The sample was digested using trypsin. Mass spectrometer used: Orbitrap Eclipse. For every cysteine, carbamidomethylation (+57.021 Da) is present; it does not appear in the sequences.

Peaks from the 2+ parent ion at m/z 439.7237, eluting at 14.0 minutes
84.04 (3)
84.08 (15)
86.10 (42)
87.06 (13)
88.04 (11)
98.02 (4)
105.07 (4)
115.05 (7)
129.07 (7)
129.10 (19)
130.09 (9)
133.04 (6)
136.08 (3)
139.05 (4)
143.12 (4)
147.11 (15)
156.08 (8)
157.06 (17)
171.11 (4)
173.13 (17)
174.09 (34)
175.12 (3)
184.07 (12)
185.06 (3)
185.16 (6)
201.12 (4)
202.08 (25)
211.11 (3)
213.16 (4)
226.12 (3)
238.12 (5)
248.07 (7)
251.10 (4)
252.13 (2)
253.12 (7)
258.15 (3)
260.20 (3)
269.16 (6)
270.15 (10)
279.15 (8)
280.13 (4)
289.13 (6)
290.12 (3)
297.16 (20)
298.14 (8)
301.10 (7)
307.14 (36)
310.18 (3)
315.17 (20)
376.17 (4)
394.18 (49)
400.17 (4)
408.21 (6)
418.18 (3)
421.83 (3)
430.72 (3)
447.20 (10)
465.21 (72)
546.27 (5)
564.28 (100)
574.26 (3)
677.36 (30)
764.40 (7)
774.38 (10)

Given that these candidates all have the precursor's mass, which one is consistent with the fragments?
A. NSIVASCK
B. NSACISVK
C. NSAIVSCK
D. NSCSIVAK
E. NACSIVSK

A
The b and y ions that match come to 9 for A, 4 for B, 6 for C, 4 for D and 2 for E.

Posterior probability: 99%
Matched peaks:
K-17 immonium: 84.08
L/I immonium: 86.10
a1: 87.06
y1-18: 129.10
y1-17: 130.09
C(cam) immonium: 133.04
internal-VA-28: 143.12
y1: 147.11
internal-VA: 171.11
internal-SI-28: 173.13
a2: 174.09
b2-18: 184.07
b2-17: 185.06
internal-IV-28: 185.16
internal-SI: 201.12
b2: 202.08
internal-IV: 213.16
internal-SC: 248.07
internal-VAS: 258.15
y2-18: 289.13
y2-17: 290.12
b3-18: 297.16
b3-17: 298.14
y2: 307.14
b3: 315.17
y3-18: 376.17
y3: 394.18
internal-VASC: 418.18
prec-18(2+): 430.72
y4-18: 447.20
y4: 465.21
y5-18: 546.27
y5: 564.28
y6: 677.36
y7: 764.40